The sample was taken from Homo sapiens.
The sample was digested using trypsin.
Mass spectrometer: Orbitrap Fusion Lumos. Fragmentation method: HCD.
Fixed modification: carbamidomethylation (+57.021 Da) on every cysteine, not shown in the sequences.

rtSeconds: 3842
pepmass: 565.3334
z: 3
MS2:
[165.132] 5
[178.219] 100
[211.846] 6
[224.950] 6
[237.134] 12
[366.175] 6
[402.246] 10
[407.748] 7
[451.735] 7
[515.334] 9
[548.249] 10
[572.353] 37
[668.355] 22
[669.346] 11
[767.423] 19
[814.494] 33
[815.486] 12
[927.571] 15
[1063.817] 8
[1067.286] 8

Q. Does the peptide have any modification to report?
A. Reportable modification: yes; a diglycine remnant of ubiquitin on K9.

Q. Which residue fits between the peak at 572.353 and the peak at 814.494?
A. The match is lysine (K) with a diglycine remnant of ubiquitin: gap 242.141, residue mass 242.138.

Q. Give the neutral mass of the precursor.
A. The m/z less the proton mass (1.00728), all multiplied by 3, is 1692.978 Da.

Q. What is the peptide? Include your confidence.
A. HVVFGQVIK[GG]GIGVAR (prob. 99%)

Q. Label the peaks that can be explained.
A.
572.353: y(6)
814.494: y(7)
668.355: b(6)
767.423: b(7)
927.571: y(8)
237.134: b(2)
402.246: y(4)
515.334: y(5)
407.748: y(7)++

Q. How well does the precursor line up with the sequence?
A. The calculated m/z equals 565.3335; accordingly, the error equals -0.2 ppm.

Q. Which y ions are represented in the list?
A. y4, y5, y6, y7 and y8.

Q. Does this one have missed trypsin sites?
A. It has none.